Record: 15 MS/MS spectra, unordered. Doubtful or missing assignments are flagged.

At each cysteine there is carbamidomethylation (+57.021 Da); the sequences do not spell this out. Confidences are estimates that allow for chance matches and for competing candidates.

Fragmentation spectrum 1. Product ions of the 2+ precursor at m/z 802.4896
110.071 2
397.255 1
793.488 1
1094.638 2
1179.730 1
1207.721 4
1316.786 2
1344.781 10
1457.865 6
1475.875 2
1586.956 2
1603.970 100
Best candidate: VLRLPEILCIHLK (confidence 0.90)
Neutral mass: 1602.965 Da
Residues the ladder does not order: V1-C9
Annotation: 397.255 is y3, 1094.638 is b9, 1207.721 is b10, 1344.781 is b11, 1457.865 is b12, 1179.730 is a10, 1316.786 is a11, 793.488 is prec-H2O++, 1603.970 is prec, 110.071 is imm H

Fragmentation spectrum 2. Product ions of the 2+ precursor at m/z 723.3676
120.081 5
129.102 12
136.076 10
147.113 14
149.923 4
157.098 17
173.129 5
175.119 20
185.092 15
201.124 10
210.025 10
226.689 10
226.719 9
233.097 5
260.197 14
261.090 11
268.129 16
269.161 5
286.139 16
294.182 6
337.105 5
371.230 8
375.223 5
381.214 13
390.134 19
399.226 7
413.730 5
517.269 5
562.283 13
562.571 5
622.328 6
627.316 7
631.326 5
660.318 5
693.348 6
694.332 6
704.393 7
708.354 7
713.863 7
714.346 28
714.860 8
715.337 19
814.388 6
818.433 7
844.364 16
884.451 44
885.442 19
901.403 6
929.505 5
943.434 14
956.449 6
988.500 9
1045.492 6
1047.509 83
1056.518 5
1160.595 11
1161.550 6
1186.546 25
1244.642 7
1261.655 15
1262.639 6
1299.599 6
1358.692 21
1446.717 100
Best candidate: SPTLYGISHDDLK (confidence 0.99)
Neutral mass: 1444.721 Da
Residues the ladder does not order: G6-I7, H9-D10
Annotation: 147.113 is y1, 260.197 is y2, 375.223 is y3, 627.316 is y5, 714.346 is y6, 884.451 is y8, 1047.509 is y9, 1160.595 is y10, 1261.655 is y11, 631.326 is y11++, 1358.692 is y12, 185.092 is b2, 286.139 is b3, 399.226 is b4, 562.283 is b5, 1186.546 is b11, 1299.599 is b12, 129.102 is y1-H2O, 622.328 is y11-H2O++, 268.129 is b3-H2O, 381.214 is b4-H2O, 157.098 is a2, 371.230 is a4, 714.860 is prec-NH3++, 173.129 is internal IS-CO, 201.124 is internal IS, 136.076 is imm Y

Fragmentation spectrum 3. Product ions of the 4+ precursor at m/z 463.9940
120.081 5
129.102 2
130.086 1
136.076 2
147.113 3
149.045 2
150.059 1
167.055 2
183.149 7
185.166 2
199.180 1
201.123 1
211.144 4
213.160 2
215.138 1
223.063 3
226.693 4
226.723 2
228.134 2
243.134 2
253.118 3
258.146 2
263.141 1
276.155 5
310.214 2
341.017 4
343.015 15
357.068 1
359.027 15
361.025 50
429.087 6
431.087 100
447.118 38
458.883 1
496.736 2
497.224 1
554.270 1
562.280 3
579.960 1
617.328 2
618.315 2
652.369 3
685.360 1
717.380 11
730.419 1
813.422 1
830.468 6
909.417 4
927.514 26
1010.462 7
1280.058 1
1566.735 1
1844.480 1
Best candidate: LEVQFIITGTNHHSEK (confidence 0.90)
Neutral mass: 1851.947 Da
Residues the ladder does not order: L1-E2, V3-F5, G9-S14
Annotation: 147.113 is y1, 276.155 is y2, 909.417 is y8, 1010.462 is y9, 562.280 is y10++, 243.134 is b2, 617.328 is b5, 730.419 is b6, 129.102 is y1-H2O, 130.086 is y1-NH3, 258.146 is y2-H2O, 496.736 is y9-H2O++, 497.224 is y9-NH3++, 927.514 is b8-NH3, 215.138 is a2, 120.081 is imm F

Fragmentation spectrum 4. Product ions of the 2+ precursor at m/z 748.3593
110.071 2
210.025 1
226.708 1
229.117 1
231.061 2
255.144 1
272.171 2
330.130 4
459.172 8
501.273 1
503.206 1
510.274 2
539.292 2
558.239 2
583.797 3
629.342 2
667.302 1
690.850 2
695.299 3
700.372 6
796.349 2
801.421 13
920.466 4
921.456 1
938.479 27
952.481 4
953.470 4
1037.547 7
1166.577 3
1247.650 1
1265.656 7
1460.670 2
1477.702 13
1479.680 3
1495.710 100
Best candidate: GKDNEPPGPIDNSR (confidence 0.60); or something unlisted (confidence 0.40)
Neutral mass: 1494.704 Da
Annotation: 952.481 is y9, 1495.710 is prec

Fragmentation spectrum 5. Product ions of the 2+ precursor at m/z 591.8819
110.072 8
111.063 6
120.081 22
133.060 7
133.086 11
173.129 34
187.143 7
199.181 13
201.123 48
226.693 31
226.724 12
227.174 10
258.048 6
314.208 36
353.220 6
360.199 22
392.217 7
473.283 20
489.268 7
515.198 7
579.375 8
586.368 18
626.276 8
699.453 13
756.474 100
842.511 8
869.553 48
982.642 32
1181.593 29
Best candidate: SILLGLLLGAGR (confidence 0.99)
Neutral mass: 1181.749 Da
Residues the ladder does not order: S1-I2, G9-R12
Annotation: 360.199 is y4, 473.283 is y5, 586.368 is y6, 699.453 is y7, 756.474 is y8, 869.553 is y9, 982.642 is y10, 201.123 is b2, 314.208 is b3, 173.129 is a2, 199.181 is internal IL-CO, 227.174 is internal IL

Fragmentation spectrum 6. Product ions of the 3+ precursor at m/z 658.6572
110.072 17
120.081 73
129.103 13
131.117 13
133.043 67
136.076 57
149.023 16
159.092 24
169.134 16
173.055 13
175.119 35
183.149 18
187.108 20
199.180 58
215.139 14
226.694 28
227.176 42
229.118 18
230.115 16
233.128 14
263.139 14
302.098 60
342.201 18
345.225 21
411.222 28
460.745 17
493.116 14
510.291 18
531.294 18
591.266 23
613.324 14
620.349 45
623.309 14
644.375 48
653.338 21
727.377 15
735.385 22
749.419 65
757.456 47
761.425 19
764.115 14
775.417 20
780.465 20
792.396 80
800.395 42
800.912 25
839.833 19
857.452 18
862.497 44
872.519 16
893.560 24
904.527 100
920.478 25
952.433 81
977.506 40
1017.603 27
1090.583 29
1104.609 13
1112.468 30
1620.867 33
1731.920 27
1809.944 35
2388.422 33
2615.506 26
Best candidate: GPGPVDLLLCCGDFQAVR (confidence 0.90)
Neutral mass: 1972.950 Da
Residues the ladder does not order: G1-L8, F14-Q15, A16-V17
Annotation: 175.119 is y1, 345.225 is y3, 620.349 is y5, 735.385 is y6, 792.396 is y7, 952.433 is y8, 1112.468 is y9, 749.419 is b8, 862.497 is b9, 342.201 is internal DLL, 493.116 is internal CCGD, 120.081 is imm F, 133.043 is imm C(cam)

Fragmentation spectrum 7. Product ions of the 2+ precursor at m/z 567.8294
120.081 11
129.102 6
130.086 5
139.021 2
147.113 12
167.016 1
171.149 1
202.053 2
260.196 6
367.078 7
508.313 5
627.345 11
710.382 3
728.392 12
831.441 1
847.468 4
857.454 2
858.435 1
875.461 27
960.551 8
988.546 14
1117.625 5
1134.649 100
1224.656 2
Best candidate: RIEIDTFIK (confidence 0.99)
Neutral mass: 1133.644 Da
Residues the ladder does not order: R1-D5
Annotation: 147.113 is y1, 260.196 is y2, 508.313 is y4, 627.345 is b5, 728.392 is b6, 875.461 is b7, 988.546 is b8, 129.102 is y1-H2O, 130.086 is y1-NH3, 710.382 is b6-H2O, 857.454 is b7-H2O, 858.435 is b7-NH3, 847.468 is a7, 960.551 is a8, 1134.649 is prec, 120.081 is imm F

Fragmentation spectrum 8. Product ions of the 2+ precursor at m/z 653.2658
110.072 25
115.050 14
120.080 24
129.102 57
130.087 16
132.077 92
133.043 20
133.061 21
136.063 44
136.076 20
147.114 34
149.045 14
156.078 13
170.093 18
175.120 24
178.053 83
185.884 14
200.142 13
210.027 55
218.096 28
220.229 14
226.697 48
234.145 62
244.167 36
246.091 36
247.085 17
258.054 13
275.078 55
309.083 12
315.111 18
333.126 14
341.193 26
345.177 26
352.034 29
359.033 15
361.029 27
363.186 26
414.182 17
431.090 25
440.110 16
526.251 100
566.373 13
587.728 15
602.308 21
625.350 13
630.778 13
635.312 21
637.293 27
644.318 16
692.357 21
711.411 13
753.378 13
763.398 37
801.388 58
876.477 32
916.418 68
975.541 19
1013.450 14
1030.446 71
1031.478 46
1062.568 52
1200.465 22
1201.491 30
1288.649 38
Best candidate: NCNDFQYESK as its M+1 isotope (confidence 0.90)
Neutral mass: 1304.517 Da (M+1 peak)
Residues the ladder does not order: N1-C2, F5-Q6
Annotation: 147.114 is y1, 234.145 is y2, 363.186 is y3, 526.251 is y4, 801.388 is y6, 916.418 is y7, 1030.446 is y8, 275.078 is b2, 129.102 is y1-H2O, 130.087 is y1-NH3, 345.177 is y3-H2O, 637.293 is y5-NH3, 258.054 is b2-NH3, 247.085 is a2, 120.080 is imm F, 133.043 is imm C(cam), 136.076 is imm Y

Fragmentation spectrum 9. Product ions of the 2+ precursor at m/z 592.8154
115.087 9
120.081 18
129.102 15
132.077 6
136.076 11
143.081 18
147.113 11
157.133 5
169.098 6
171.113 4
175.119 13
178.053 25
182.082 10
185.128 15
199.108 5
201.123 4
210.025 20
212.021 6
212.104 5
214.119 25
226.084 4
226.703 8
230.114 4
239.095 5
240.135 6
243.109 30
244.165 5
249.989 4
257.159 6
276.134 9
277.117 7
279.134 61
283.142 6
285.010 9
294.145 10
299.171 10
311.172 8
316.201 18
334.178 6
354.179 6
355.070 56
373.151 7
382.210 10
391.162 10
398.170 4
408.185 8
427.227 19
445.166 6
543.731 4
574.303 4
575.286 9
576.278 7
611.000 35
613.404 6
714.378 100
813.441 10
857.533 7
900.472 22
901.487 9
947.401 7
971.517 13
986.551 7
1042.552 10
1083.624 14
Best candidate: AAAASVPNADGLK (confidence 0.99)
Neutral mass: 1183.616 Da
Residues the ladder does not order: P7-L12
Annotation: 147.113 is y1, 714.378 is y7, 813.441 is y8, 900.472 is y9, 971.517 is y10, 1042.552 is y11, 143.081 is b2, 214.119 is b3, 129.102 is y1-H2O, 354.179 is b5-H2O, 115.087 is a2, 212.104 is internal AAS-H2O, 230.114 is internal AAS, 283.142 is internal PNA, 311.172 is internal VPN, 382.210 is internal VPNA, 398.170 is internal PNAD

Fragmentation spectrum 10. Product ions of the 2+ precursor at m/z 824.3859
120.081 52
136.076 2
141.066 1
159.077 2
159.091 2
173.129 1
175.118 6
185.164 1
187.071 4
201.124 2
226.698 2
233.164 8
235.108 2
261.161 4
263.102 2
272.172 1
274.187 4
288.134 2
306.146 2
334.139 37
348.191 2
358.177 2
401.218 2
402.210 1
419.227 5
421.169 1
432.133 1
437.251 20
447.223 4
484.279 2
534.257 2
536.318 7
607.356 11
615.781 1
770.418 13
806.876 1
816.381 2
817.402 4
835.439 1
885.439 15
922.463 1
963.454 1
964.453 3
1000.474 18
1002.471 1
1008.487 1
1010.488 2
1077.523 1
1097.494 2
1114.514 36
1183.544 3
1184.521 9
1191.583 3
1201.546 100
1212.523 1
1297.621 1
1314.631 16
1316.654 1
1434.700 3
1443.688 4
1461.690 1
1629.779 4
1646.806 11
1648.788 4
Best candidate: ADFLSNDDYAVYVR (confidence 0.99)
Neutral mass: 1646.757 Da
Residues the ladder does not order: A1-D2
Annotation: 175.118 is y1, 274.187 is y2, 437.251 is y3, 536.318 is y4, 607.356 is y5, 770.418 is y6, 885.439 is y7, 1000.474 is y8, 1114.514 is y9, 1201.546 is y10, 1314.631 is y11, 1461.690 is y12, 187.071 is b2, 334.139 is b3, 447.223 is b4, 534.257 is b5, 1097.494 is y9-NH3, 1183.544 is y10-H2O, 1184.521 is y10-NH3, 1443.688 is y12-H2O, 159.077 is a2, 306.146 is a3, 419.227 is a4, 173.129 is internal LS-CO, 201.124 is internal LS, 233.164 is internal FL-CO, 235.108 is internal YA, 261.161 is internal FL, 263.102 is internal DF, 348.191 is internal FLS, 432.133 is internal SNDD, 120.081 is imm F, 136.076 is imm Y

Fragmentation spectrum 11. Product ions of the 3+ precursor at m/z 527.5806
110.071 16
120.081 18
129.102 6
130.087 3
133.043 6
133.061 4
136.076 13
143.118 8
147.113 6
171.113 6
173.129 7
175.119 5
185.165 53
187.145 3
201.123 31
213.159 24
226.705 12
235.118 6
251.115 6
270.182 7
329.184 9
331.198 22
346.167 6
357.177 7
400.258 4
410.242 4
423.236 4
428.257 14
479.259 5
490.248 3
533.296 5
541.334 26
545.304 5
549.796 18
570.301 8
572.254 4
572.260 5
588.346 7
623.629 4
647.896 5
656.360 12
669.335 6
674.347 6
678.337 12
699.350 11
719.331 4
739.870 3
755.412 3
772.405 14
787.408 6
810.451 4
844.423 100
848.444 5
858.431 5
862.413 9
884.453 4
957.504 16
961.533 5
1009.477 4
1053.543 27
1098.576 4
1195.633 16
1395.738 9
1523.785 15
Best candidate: HPEHAFYEFTFR (confidence 0.99)
Neutral mass: 1579.720 Da
Residues the ladder does not order: H1-P2, E3-H4, T10-F11
Annotation: 175.119 is y1, 423.236 is y3, 570.301 is y4, 699.350 is y5, 862.413 is y6, 1009.477 is y7, 235.118 is b2, 251.115 is b4++, 572.260 is b5, 719.331 is b6, 110.071 is imm H, 120.081 is imm F, 136.076 is imm Y

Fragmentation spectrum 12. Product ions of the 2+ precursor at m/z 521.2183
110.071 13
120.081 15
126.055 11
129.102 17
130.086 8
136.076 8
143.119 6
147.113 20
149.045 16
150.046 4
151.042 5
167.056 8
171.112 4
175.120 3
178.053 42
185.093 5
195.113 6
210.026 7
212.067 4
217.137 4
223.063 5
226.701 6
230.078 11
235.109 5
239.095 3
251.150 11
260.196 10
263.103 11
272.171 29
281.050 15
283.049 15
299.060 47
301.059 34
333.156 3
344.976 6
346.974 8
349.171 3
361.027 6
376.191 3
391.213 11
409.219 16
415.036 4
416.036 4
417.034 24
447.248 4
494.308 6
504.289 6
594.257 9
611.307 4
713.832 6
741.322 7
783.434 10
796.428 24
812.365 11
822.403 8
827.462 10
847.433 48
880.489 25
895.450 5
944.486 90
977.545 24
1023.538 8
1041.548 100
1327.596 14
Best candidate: DNAFNMSDK (confidence 0.90)
Neutral mass: 1040.422 Da
Residues the ladder does not order: D1-N2, N5-M6, S7-D8
Annotation: 147.113 is y1, 349.171 is y3, 594.257 is y5, 741.322 is y6, 812.365 is y7, 230.078 is b2, 129.102 is y1-H2O, 130.086 is y1-NH3, 212.067 is b2-H2O, 120.081 is imm F

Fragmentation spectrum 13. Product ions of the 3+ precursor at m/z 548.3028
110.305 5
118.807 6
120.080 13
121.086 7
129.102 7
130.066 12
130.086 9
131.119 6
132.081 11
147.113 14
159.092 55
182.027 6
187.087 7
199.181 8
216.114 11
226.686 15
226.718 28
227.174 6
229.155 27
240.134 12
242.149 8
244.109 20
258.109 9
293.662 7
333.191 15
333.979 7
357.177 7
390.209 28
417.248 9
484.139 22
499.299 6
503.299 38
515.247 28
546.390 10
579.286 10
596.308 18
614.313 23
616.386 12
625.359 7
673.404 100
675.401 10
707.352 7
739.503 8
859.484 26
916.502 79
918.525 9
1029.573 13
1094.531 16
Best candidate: GSLQEVIGWGLIGWK (confidence 0.99)
Neutral mass: 1641.887 Da
Residues the ladder does not order: G1-E5
Annotation: 147.113 is y1, 333.191 is y2, 390.209 is y3, 503.299 is y4, 616.386 is y5, 673.404 is y6, 859.484 is y7, 916.502 is y8, 1029.573 is y9, 515.247 is b5, 614.313 is b6, 129.102 is y1-H2O, 130.086 is y1-NH3, 240.134 is b3-H2O, 596.308 is b6-H2O, 199.181 is internal LI-CO, 216.114 is internal GW-CO, 227.174 is internal LI, 242.149 is internal LQ, 244.109 is internal GW, 258.109 is internal QE, 357.177 is internal QEV, 159.092 is imm W

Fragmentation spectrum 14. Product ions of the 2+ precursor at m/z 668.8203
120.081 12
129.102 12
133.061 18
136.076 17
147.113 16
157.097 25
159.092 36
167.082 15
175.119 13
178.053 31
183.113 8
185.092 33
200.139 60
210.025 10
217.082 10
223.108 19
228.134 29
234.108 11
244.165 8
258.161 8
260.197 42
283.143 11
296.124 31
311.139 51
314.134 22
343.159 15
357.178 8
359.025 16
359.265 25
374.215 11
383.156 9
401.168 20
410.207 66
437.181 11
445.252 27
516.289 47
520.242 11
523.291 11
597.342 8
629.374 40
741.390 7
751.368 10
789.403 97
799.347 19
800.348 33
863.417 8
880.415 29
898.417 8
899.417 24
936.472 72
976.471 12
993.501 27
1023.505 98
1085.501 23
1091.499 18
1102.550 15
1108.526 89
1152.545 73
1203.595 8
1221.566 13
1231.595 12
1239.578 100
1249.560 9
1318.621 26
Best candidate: PSESFCLAAQAR (confidence 0.99)
Neutral mass: 1335.626 Da
Residues the ladder does not order: Q10-A11
Annotation: 175.119 is y1, 374.215 is y3, 445.252 is y4, 516.289 is y5, 629.374 is y6, 789.403 is y7, 936.472 is y8, 1023.505 is y9, 1152.545 is y10, 1239.578 is y11, 185.092 is b2, 314.134 is b3, 401.168 is b4, 1221.566 is y11-H2O, 167.082 is b2-H2O, 296.124 is b3-H2O, 383.156 is b4-H2O, 157.097 is a2, 217.082 is internal SE, 120.081 is imm F

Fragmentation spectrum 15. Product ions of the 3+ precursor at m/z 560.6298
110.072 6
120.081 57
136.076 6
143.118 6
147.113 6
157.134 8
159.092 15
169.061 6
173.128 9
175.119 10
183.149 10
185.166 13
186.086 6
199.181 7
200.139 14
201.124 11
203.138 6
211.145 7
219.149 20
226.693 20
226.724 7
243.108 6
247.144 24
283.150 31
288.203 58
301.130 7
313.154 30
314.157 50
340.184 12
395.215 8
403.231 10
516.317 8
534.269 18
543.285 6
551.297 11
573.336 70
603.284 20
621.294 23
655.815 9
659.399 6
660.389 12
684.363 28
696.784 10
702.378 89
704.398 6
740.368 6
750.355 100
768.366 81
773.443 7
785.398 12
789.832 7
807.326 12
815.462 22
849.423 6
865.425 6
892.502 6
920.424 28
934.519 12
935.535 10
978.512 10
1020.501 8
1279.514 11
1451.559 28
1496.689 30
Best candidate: LQHATQVAEEAVQQK (confidence 0.90)
Neutral mass: 1678.868 Da
Residues the ladder does not order: L1-T5, V7-E9, A11-V12
Annotation: 147.113 is y1, 403.231 is y3, 573.336 is y5, 702.378 is y6, 551.297 is b5, 340.184 is b6++, 978.512 is b9, 684.363 is y6-H2O, 534.269 is b5-NH3, 110.072 is imm H

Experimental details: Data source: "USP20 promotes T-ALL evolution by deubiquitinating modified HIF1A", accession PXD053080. Organism: Homo sapiens. Proteins were cut into peptides with trypsin. Mass spectrometer used: Orbitrap Exploris 480. Where isotope peaks gave a fragment's charge, it was converted to its singly charged m/z.